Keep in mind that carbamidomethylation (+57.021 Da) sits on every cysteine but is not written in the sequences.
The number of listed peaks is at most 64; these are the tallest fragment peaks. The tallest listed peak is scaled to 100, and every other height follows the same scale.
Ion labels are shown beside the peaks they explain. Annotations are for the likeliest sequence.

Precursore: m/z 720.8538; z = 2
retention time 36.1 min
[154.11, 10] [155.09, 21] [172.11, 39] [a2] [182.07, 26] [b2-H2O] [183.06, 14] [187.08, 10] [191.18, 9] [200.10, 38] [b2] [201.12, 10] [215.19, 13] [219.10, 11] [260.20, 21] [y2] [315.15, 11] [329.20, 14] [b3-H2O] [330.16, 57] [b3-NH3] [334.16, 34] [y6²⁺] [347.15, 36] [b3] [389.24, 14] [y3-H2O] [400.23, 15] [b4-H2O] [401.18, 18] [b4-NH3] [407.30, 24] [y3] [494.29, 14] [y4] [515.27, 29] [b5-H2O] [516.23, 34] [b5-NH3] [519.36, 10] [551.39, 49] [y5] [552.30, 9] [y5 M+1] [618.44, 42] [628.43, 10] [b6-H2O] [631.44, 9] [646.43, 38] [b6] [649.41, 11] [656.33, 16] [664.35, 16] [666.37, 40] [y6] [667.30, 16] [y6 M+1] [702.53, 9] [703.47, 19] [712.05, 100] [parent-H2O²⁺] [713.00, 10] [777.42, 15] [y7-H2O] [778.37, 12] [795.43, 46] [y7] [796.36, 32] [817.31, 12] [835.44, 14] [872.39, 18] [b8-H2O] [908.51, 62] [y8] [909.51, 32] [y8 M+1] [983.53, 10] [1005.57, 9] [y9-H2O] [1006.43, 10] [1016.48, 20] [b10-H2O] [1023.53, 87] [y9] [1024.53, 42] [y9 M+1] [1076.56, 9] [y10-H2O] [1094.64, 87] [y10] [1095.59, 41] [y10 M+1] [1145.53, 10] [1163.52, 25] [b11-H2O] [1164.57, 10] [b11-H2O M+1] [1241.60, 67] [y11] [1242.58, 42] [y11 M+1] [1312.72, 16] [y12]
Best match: QAFADLEDGSFIK (prob. 0.99)
Modifications: none
Monoisotopic mass: 1439.6933 Da
Precursor error: -0.1 ppm
Matched intensity: 79%
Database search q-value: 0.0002
Precursor neutral mass: 1439.693 Da
Stretches of unproven order: I12-K13

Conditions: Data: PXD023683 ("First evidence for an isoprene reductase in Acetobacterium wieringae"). Recorded for this sample: organism: enrichment culture (Acetobacterium wieringae and Comamonas sp.); material: cells; medium: H2/bicarbonate minimal medium; treatment: isoprene; time: 10 days. The digesting enzyme was trypsin. Data were collected with HCD fragmentation on Orbitrap Fusion Lumos. Fragment tolerance: 0.5 m/z.